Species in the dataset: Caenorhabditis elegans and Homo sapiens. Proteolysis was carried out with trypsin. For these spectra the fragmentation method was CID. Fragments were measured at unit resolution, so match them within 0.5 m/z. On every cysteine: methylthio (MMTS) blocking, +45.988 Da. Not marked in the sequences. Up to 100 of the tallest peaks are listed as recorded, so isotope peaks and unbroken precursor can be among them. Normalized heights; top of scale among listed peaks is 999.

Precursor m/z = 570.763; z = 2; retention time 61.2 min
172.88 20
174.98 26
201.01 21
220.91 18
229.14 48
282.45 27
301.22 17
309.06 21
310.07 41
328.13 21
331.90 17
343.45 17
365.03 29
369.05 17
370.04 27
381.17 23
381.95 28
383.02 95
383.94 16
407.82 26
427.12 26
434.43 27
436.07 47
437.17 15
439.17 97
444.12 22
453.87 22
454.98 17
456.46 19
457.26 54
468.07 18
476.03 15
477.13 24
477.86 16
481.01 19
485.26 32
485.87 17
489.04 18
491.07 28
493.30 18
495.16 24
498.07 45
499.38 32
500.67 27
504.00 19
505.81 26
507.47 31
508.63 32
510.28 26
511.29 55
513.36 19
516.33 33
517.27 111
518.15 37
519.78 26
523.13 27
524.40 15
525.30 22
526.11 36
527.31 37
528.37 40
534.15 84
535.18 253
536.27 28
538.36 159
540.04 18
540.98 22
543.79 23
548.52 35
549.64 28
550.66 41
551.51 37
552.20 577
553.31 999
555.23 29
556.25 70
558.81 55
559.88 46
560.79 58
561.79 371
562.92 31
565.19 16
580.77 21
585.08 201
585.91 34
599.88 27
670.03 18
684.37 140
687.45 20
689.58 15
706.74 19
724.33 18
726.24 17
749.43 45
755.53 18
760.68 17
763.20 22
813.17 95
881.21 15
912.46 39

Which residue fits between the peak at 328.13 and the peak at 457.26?
Peak-to-peak difference 129.13; matches glutamate (E), residue mass 129.04.

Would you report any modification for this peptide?
Negative.

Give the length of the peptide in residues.
It has 10 residues.

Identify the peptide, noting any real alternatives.
#1 EVVEVCGGFR (confidence 99%)

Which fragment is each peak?
174.98 y1, 201.01 a2, 229.14 b2, 310.07 b3-H2O, 328.13 b3, 436.07 y4, 437.17 y4 13C, 439.17 b4-H2O, 457.26 b4, 538.36 b5-H2O, 556.25 b5, 561.79 p-H2O++, 585.08 y5, 585.91 y5 13C, 684.37 y6, 813.17 y7, 912.46 y8

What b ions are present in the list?
b2, b3, b4 and b5.

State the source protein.
DUF1080 domain-containing protein (pqn-52, G4SL51, Caenorhabditis elegans), residues 129 to 138.